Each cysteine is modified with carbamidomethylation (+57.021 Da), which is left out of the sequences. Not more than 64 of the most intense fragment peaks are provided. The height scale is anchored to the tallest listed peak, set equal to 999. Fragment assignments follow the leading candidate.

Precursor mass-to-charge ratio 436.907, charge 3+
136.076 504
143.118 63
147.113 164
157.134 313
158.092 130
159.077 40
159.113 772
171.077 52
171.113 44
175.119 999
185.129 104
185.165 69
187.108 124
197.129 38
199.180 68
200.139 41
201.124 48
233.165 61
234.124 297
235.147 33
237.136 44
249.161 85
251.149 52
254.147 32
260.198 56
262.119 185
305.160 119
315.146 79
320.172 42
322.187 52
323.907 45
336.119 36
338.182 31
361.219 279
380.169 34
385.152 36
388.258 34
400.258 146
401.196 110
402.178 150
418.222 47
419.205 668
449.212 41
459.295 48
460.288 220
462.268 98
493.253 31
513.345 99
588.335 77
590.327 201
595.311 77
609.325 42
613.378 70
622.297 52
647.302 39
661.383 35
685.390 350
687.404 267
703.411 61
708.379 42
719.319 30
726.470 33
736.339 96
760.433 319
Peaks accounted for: y(1) +R at 175.119; y(3) +SV at 361.219; y(4) +V at 460.288; b(3) +NQH at 380.169; b(4) +L at 493.253; b(5) +E at 622.297; b(6) +N at 736.339; y(1)-NH3 at 158.092; b(6)-NH3 at 719.319
Proposed peptide: NQHLENIVSVR
Confidence: 0.99
Cleavages seen: 7 of 10
Stretches of unproven order: N1-H3, S9-V10

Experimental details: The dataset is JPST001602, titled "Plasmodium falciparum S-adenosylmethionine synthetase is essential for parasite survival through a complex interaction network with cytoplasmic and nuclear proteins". Conditions of this sample: organism: Plasmodium falciparum; strain: NF54; extract: streptavidin pull-down of biotinylated proteins; method: nanoLC-MS/MS Orbitrap Exploris 480 DDA positive mode. Proteolysis was carried out with trypsin. Ions fragmented via HCD.